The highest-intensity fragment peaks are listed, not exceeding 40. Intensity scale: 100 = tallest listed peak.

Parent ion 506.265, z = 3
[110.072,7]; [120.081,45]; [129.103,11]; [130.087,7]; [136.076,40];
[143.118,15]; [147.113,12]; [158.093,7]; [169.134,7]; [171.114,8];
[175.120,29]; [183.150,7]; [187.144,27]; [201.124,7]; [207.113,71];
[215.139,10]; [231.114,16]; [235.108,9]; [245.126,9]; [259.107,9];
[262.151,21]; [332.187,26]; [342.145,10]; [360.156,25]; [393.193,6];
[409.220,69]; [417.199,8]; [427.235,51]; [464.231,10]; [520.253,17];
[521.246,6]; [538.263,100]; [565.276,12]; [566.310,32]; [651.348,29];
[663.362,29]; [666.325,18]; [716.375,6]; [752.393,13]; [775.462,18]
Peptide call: AVNPLGEAVTTASMR, fairly high
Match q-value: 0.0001
From protein: Titin (sls, Q9I7U4)
Protein's organism: Drosophila melanogaster
Observed mass: 1515.773 Da
Explained peaks: [(175.12, "y1+"), (393.19, "y3+"), (464.23, "y4+"), (565.28, "y5+"), (666.33, "y6+"), (171.11, "b2+"), (752.39, "b8+"), (158.09, "y1-NH3+"), (143.12, "a2+")]

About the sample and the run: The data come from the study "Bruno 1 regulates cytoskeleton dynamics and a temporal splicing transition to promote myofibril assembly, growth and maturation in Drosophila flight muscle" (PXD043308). organism=Drosophila melanogaster. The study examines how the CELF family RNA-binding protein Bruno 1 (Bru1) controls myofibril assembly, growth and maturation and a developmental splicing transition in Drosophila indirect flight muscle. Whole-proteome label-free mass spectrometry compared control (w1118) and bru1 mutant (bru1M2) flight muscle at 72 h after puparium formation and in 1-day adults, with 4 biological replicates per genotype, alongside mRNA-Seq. Digestion: trypsin. The spectra come from Q Exactive HF, and fragmentation was by HCD.